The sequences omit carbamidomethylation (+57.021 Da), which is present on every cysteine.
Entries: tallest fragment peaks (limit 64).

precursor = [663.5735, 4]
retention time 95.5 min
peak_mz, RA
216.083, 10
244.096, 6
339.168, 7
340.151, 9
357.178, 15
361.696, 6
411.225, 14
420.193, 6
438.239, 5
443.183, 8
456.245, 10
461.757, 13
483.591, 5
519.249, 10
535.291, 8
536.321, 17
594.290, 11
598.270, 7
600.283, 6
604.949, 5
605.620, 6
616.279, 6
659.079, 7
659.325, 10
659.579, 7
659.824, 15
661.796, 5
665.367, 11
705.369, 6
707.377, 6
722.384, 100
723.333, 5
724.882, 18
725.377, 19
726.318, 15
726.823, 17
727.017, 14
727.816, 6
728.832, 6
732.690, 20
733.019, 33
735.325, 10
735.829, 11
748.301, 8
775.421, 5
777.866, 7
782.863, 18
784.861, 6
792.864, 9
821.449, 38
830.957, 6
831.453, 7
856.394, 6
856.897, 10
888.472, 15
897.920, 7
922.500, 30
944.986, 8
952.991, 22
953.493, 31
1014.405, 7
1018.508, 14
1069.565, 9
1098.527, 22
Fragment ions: 536.321 [y4], 665.367 [y5 +E], 722.384 [y6 +G], 361.696 [y6^2+], 821.449 [y7 +V], 411.225 [y7^2+], 922.500 [y8 +T], 461.757 [y8^2+], 1069.565 [y9 +F], 535.291 [y9^2+], 244.096 [b2 +QD], 357.178 [b3 +I], 705.369 [y6-17], 339.168 [b3-18], 340.151 [b3-17], 782.863 [b13-18^2+], 856.394 [b14-18^2+], 856.897 [b14-17^2+], 659.079 [precursor-18^4+], 659.325 [precursor-17^4+], 659.579 [precursor-17^4+ iso1], 659.824 [precursor-17^4+ iso2]
Leading candidate: QDIICMEDLVHEVFTVGENFKK [90%]
Mods: only the fixed ones | Calculated mass: 2650.2771 Da

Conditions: The biological source of the sample is Adineta vaga. Recorded for this sample: material: whole animal soluble protein extract. The proteins were cleaved with trypsin. Data acquired on timsTOF Pro.